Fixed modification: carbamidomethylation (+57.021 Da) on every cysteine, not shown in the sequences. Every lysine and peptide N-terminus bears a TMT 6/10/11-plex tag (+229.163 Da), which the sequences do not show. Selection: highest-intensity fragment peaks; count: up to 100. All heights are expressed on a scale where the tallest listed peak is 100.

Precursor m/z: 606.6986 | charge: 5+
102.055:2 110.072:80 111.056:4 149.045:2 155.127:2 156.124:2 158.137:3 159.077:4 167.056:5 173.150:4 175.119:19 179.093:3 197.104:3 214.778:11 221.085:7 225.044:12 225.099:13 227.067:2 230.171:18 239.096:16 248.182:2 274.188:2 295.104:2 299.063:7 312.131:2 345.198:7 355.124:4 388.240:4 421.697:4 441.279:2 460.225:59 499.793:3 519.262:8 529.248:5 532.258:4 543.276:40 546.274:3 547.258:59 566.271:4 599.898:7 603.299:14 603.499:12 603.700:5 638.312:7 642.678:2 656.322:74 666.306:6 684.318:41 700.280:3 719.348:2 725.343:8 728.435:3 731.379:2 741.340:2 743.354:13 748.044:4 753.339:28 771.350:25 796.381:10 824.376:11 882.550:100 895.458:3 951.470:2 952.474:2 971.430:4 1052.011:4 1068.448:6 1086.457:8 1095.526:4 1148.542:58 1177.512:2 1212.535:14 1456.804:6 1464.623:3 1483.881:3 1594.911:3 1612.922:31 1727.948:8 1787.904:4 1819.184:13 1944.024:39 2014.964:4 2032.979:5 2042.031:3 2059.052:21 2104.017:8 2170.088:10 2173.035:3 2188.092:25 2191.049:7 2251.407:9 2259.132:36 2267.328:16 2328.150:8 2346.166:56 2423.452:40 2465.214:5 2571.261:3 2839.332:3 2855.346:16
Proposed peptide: DDSHSAEDSEDEKEDHKNVR (99%)
Molecular formula: C115[13C]12H200N33[15N]3O49 | Mass error: -0.4 ppm | Matched intensity: 69% | Bond coverage: 14 of 19 | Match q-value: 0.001 | Precursor neutral mass: 3028.457 Da | Residues whose order the peaks leave open: S9-E10, K13-D15, H16-N18
Fragment matches:
102.055	imm. E
110.072	imm. H
159.077	int. SA
175.119	y1
197.104	int. SH-CO
225.099	int. SH
230.171	tag ion
274.188	y2
312.131	int. SHS
345.198	b1
421.697	b6 2+
460.225	b2
519.262	a3
529.248	b3-H2O
547.258	b3
603.299	p-NH3 5+
603.499	p-NH3 5+ 13C
603.700	p-NH3 5+ 13C2
656.322	a4
666.306	b4-H2O
684.318	b4
700.280	b11-H2O 2+
731.379	int. EDEK
743.354	a5
753.339	b5-H2O
771.350	b5
824.376	b6-H2O
882.550	y5
971.430	b7
1068.448	b8-H2O
1086.457	b8
1483.881	y8
1594.911	y9-H2O
1612.922	y9
1727.948	y10
1944.024	y12
2042.031	y13-NH3
2059.052	y13
2170.088	y14-H2O
2188.092	y14
2259.132	y15
2328.150	y16-H2O
2346.166	y16
2465.214	y17-H2O
2855.346	b19

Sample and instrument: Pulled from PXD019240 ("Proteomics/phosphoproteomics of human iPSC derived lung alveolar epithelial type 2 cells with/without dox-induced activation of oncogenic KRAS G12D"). organism=Homo sapiens. Sample details: strain: iPSC line with NKX2-1 GFP and SFTPC tdTomato reporters; material: iPSC-derived alveolar epithelial type 2 cells; genotype: doxycycline-inducible KRAS G12D in AAVS1; extract: whole proteome; tmt mix: doxycycline vs vehicle. Protein digestion was performed with trypsin. The mass spectrometer used for acquisition was Q Exactive HF-X. Fragment peaks have been charge-reduced to 1+ wherever their charge could be determined.